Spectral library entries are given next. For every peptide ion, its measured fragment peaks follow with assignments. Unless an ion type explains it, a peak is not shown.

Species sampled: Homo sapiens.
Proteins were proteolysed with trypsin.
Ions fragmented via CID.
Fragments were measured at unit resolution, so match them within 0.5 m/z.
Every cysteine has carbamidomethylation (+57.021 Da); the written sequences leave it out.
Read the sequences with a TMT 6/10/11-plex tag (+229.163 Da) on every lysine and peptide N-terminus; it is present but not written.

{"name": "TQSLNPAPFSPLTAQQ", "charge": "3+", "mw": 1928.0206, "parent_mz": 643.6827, "mass": [275.1,346.3,387.3,435.9,447.3,459.2,471.5,528.3,542.2,546.3,657.3,658.2,659.4,744.3,773.3,774.4,842.4,941.4,942.4,988.4], "i": [6,6,18,67,6,2,100,2,3,5,9,4,9,4,30,14,9,34,23,42], "ion": ["y2+","y3+","b5++","b6++","y4+","b2+","b7++","b3-H2O+","y5-H2O+","b3+","y6+","y6+ iso1","b4+","y7+","b5+","b5+ iso1","a6+","b7+","b7+ iso1","y9+"]}
Reliability: 99%

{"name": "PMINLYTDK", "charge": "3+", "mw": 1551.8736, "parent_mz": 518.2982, "mass": [296.8,369.4,376.3,377.3,378.2,399.9,434.9,481.5,491.3,492.3,512.4,532.0,571.4,580.4,592.3,593.4,685.3,686.3,737.4,738.5,755.4,756.4,798.5,799.5,961.5,962.5], "i": [6,10,12,2,7,16,2,35,17,3,100,17,3,6,28,4,10,3,5,2,4,1,19,6,2,1], "ion": ["y3++","y4-H2O++","y1+","y1+ iso1","y4++","b5++","y5++","b6++","y2+","y2+ iso1","p-H2O+++","b7++","b3+","b8-H2O++","y3+","y3+ iso1","b4+","b4+ iso1","y4-H2O+","y4-H2O+ iso1","y4+","y4+ iso1","b5+","b5+ iso1","b6+","b6+ iso1"]}
Reliability: 99%